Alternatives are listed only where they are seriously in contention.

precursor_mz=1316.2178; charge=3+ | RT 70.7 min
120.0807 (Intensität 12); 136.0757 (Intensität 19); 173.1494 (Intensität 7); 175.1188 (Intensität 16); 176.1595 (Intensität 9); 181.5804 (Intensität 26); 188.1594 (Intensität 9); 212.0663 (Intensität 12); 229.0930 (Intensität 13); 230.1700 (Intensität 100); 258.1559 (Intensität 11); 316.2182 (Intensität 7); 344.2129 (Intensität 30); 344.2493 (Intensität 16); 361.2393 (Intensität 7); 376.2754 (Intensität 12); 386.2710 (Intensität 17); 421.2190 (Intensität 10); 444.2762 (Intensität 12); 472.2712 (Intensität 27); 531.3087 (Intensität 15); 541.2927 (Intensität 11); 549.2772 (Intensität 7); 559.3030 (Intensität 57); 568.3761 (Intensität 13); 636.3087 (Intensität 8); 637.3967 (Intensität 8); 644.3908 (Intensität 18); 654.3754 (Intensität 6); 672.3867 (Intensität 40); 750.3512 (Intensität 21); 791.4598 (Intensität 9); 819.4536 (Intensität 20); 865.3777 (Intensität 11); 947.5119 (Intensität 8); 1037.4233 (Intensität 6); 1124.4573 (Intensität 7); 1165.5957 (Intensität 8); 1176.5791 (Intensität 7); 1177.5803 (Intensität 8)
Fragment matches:
| m/z | ion |
|---|---|
| 175.12 | y1 |
| 344.21 | b1 |
| 472.27 | b2 |
| 559.30 | b3 |
| 672.39 | b4 |
| 819.45 | b5 |
| 947.51 | b6 |
| 1176.58 | b8 |
| 258.16 | y2-64 |
| 421.22 | y3-64 |
| 549.28 | y4-64 |
| 636.31 | y5-64 |
| 750.35 | y6-64 |
| 865.38 | y7-64 |
| 1037.42 | y9-64 |
| 1124.46 | y10-64 |
| 541.29 | b3-18 |
| 654.38 | b4-18 |
| 316.22 | a1 |
| 444.28 | a2 |
| 531.31 | a3 |
| 644.39 | a4 |
| 791.46 | a5 |
| 229.09 | internal NN |
| 120.08 | imm(F) |
| 136.08 | imm(Y) |
| 230.17 | intact tag |
| 1177.58 | b8 isotope |
Top candidate: [+229.1629]-NQSLFQNDESNNNNNNFSGYNNSGDDNSQYM[+15.9949]R
Assignment confidence: 90%
Not ruled out: none close
PTMs: a TMT 6/10/11-plex tag on the N-terminus and oxidation on M31; Elemental formula: C156[13C]4H233N50[15N]O65S; Precursor mass error: -0.1 ppm; Intensity explained: 78%; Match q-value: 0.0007; Neutral mass: 3945.632 Da

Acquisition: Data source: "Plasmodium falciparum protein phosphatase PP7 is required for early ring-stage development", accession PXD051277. Sample origin: Plasmodium falciparum 3D7. Recorded for this sample: strain: 3D7 DiCre PP7-HA:loxP; material: schizonts (saponin-lysed parasite pellet); medium: RPMI 1640 with Albumax II in human erythrocytes; extract: SMOAC phosphopeptide enrichment, basic reversed-phase fractionation; tmt channels: vehicle (DMSO) vs rapamycin-induced PP7 disruption, 5 each; fraction: fraction 4. enzyme=trypsin. MS/MS on Orbitrap Eclipse, fragmentation by HCD.